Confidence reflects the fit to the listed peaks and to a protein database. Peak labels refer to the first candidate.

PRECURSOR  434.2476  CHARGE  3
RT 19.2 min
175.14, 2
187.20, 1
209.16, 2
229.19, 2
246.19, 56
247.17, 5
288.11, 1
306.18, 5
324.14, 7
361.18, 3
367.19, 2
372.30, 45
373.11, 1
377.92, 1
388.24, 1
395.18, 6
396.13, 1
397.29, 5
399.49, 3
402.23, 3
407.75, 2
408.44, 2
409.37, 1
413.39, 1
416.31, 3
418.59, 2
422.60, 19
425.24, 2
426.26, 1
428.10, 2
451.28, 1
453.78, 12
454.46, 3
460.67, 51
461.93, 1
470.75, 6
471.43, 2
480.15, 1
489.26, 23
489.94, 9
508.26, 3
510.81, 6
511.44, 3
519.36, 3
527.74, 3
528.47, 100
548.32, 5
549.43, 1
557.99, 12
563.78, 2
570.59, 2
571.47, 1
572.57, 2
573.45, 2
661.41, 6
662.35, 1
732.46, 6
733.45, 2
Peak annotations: 175.14 = y1, 246.19 = y2, 361.18 = y3, 397.29 = y4²⁺, 453.78 = y5²⁺, 489.26 = y6²⁺, 557.99 = y7²⁺, 372.30 = y7³⁺, 324.14 = b3, 395.18 = b4, 508.26 = b5, 470.75 = b6²⁺, 528.47 = b7²⁺, 563.78 = b8²⁺, 306.18 = b3-H2O, 396.13 = b4+i
Call: GEHALK[TMTpro]DAR, confident
Elemental formula: C49[13C]7H94N16[15N]2O17; Calculated monoisotopic mass: 1299.7220 Da; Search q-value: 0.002; Taxon: Homo sapiens

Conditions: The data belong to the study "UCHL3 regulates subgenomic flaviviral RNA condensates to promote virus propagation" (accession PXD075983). The sample was taken from Homo sapiens. The study asks which host proteins associate with Zika virus subgenomic flaviviral RNA (sfRNA) during infection. HEK293 cells expressing a BoxB-tagged sfRNA or a control RNA motif together with the BASU biotin ligase were infected with Zika virus or mock-infected, and biotinylated proteins were captured on streptavidin and quantified by isobaric-labelled LC-MS/MS. Sample details: strain: HEK293; material: streptavidin pulldown of cell lysate; extract: biotinylated proteins (BASU proximity labelling, streptavidin enrichment); mixed conditions: ZIKV sfRNA-BoxB or control RNA motif, Zika virus or mock infection. Cleavage enzyme: trypsin. Run on Q Exactive HF, fragmented with CID. Low-resolution MS/MS; allow 0.5 m/z on fragment masses.